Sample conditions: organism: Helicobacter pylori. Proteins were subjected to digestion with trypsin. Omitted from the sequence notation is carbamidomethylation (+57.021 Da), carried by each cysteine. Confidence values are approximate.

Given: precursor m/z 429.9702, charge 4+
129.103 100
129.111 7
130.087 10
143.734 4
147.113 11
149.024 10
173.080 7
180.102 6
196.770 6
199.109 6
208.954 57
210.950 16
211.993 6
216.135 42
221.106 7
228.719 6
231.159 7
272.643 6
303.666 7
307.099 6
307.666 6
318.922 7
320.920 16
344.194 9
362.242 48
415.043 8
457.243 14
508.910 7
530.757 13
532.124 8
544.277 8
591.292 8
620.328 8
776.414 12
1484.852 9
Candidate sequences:
- SKQEALM(ox)HADEVSKK: 99%
Modified residues: oxidation on M7
Mass error: +0.3 ppm
Cleavages seen: 9 of 14
Residues whose order the peaks leave open: S1-K2, E4-A5, A9-E11, S13-K14
Explained peaks: 147.113 is y1 | 362.242 is y3 | 231.159 is y4^2 | 776.414 is y7 | 457.243 is y8^2 | 530.757 is y9^2 | 216.135 is b2 | 344.194 is b3 | 544.277 is b5 | 272.643 is b5^2 | 129.103 is y1-H2O | 130.087 is y1-NH3 | 199.109 is b2-NH3